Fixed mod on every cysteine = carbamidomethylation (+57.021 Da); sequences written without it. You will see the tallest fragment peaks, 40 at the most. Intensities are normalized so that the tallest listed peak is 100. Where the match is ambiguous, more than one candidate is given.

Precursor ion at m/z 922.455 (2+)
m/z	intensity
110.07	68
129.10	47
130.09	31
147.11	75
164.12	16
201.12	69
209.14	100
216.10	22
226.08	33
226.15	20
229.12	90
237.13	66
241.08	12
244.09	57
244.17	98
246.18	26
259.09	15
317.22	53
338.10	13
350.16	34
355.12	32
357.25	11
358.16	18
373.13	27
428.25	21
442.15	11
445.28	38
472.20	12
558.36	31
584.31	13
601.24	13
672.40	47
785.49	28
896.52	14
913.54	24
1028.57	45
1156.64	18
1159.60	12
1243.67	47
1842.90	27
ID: VEENESQDQLNLQAVK - 50%; else VEENESQDQINLQAVK - 50%
The sequence fits with Ile and with Leu.
What each peak is, taking the likeliest candidate:
110.07	68	?
129.10	47	y1-H2O
130.09	31	y1-NH3
147.11	75	y1
164.12	16	?
201.12	69	a2
209.14	100	?
216.10	22	int(SQ)
226.08	33	int(EN-H2O)
226.15	20	?
229.12	90	b2
237.13	66	?
241.08	12	int(EE-H2O)
244.09	57	int(EN)
244.17	98	?
246.18	26	y2
259.09	15	int(EE)
317.22	53	y3
338.10	13	?
350.16	34	?
355.12	32	int(EEN-H2O)
357.25	11	?
358.16	18	b3
373.13	27	int(EEN)
428.25	21	y4-NH3
442.15	11	?
445.28	38	y4
472.20	12	b4
558.36	31	y5
584.31	13	?
601.24	13	b5
672.40	47	y6
785.49	28	y7
896.52	14	y8-NH3
913.54	24	y8
1028.57	45	y9
1156.64	18	y10
1159.60	12	?
1243.67	47	y11
1842.90	27	?

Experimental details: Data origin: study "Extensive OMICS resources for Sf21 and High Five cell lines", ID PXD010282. The study covers Spodoptera frugiperda and Trichoplusia ni. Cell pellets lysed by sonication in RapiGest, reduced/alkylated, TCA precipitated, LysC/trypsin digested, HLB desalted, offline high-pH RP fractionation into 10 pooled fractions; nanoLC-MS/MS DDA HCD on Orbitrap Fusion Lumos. The sample: strain: Sf21; material: cells; extract: tryptic peptides, high pH reversed-phase prefractionated; method: MaxQuant Andromeda peak list, HCD FTMS. Protein digestion was performed with trypsin. Note that fragments of known charge are reported as if singly charged.